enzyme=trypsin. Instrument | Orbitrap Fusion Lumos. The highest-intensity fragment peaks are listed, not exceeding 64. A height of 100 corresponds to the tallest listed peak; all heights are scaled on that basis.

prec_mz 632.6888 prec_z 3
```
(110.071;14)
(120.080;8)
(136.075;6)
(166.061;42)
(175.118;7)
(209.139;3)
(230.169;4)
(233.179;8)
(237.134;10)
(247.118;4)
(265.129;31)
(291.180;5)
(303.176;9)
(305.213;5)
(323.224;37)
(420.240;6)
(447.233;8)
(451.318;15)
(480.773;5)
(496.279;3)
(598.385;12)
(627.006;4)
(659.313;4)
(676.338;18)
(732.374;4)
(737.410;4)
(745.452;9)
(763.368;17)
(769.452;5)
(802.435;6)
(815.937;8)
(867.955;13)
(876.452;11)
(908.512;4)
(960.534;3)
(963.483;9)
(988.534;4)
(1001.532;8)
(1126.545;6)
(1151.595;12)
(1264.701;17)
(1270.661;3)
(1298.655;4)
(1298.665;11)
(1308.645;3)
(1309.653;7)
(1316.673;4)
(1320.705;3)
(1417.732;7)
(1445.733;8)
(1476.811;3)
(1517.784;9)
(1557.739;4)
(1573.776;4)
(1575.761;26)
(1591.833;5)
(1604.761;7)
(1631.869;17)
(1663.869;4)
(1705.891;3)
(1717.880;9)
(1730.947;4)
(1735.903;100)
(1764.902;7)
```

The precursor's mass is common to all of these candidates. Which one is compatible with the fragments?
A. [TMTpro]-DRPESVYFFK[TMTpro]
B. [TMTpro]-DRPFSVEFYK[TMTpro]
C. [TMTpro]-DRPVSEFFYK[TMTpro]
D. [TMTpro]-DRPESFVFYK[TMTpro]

Best fit: A
b and y ions matched in the spectrum: 12 for A, 5 for B, 7 for C and 6 for D.

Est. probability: 0.99
Assignments:
ion	m/z
y1	451.32
b7	1151.60
y2	598.39
b8	1298.67
y3	745.45
b9	1445.73
imm. F	120.08
a9	1417.73
imm. Y	136.08
b1	420.24
b4	802.44
cleaved tag	305.21
y2-NH3^2	291.18
precursor-NH3^3	627.01
y4	908.51
b6	988.53
y9	1476.81
a6	960.53
a8	1270.66
y8	1320.71